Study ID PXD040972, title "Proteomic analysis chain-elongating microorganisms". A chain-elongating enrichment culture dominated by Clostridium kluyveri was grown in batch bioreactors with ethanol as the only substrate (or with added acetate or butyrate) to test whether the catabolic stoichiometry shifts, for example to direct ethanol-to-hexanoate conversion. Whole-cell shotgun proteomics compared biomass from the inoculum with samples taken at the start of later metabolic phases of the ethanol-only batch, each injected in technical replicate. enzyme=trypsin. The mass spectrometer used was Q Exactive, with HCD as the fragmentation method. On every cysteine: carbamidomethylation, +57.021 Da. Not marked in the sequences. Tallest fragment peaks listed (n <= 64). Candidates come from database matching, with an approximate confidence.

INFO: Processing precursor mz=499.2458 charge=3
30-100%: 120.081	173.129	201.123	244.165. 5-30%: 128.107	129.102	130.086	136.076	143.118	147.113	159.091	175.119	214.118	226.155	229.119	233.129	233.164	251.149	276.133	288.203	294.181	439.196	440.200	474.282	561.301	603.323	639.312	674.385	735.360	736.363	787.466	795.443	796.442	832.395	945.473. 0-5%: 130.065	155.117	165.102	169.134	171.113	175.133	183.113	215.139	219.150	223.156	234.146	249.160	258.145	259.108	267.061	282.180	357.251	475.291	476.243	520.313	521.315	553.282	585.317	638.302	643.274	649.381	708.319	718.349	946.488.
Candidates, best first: {"NGELHLNDEWIR": "near certain, 99%"}
Mods: none | Error: -4.0 ppm | Explained intensity: 16% | Backbone bonds with an ion: 7 of 11 | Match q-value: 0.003 | Neutral mass: 1494.716 Da | Order taken from the database: N1-H5
Peak labels: 159.091 [imm(W)], 175.119 [y1], 276.133 [b5++], 288.203 [y2], 474.282 [y3], 585.317 [y4-H2O], 603.323 [y4], 718.349 [y5], 832.395 [y6], 945.473 [y7]